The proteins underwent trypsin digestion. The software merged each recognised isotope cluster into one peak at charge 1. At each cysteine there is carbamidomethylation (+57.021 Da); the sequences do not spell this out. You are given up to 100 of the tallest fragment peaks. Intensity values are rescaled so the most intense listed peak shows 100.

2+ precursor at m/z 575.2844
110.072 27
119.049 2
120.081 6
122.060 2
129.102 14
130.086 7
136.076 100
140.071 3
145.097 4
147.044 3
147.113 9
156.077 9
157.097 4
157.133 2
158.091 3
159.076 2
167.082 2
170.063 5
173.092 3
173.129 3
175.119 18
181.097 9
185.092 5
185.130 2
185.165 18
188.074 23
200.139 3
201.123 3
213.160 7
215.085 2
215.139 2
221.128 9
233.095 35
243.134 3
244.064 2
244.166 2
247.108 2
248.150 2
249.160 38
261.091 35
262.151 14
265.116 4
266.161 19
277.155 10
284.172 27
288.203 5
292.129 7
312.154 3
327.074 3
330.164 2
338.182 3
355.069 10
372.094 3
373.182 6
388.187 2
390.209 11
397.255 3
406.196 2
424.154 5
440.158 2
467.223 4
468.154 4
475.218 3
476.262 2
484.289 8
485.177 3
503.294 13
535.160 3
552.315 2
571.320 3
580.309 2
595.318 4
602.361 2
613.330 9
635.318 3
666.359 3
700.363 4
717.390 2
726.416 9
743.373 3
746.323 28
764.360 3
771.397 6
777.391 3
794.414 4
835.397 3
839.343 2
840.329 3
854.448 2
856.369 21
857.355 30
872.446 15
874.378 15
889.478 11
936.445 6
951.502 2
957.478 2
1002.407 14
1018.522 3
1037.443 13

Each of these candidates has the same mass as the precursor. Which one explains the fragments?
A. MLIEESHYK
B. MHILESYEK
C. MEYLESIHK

Answer: C, MEYLESIHK. Counting the matched b and y ions gives 2 for A, 2 for B and 10 for C.

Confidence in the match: 0.99
Fragment assignments:
immonium Y	136.08
a2	233.10
b2	261.09
y2	284.17
immonium H	110.07
y2-H2O	266.16
y7-NH3	872.45
y1-H2O	129.10
y7	889.48
y5	613.33
y1	147.11
y6	726.42
y4	484.29
y1-NH3	130.09
b3	424.15
y5-H2O	595.32
int(ESIH)	467.22
int(LES-H2O)	312.15
int(SIH)	338.18
y3	397.26
y8	1018.52
int(EYL)	406.20
int(LES)	330.16
int(EYL-H2O)	388.19